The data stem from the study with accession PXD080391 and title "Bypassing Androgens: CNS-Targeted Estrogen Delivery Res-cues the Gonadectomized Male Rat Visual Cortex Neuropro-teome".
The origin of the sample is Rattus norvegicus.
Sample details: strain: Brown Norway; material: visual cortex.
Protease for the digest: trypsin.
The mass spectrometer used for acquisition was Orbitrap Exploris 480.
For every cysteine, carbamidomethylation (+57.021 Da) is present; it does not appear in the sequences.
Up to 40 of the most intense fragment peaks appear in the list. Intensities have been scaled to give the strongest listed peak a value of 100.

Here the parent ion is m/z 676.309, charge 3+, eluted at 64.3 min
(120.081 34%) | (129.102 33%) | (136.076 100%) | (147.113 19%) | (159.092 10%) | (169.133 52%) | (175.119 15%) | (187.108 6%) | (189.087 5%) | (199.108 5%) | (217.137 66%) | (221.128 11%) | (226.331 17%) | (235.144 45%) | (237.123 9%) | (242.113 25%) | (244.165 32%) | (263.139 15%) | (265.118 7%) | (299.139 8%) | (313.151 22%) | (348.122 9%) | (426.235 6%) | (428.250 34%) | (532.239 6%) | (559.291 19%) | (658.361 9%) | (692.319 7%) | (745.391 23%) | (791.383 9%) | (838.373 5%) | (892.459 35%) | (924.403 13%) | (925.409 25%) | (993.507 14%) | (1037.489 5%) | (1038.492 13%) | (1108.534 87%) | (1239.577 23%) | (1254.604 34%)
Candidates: {"VYYTMDPTQHVNNWMK": "probable, 90%"}
Formula: C91H131N23O26S2
Share of listed intensity explained: 31%
Bond coverage: 5 of 15
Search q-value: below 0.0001
Identified fragments:
147.113 y1
692.319 y5
791.383 y6
1254.604 y10
263.139 b2
129.102 y1-H2O
235.144 a2
348.122 int TMD
136.076 imm. Y
159.092 imm. W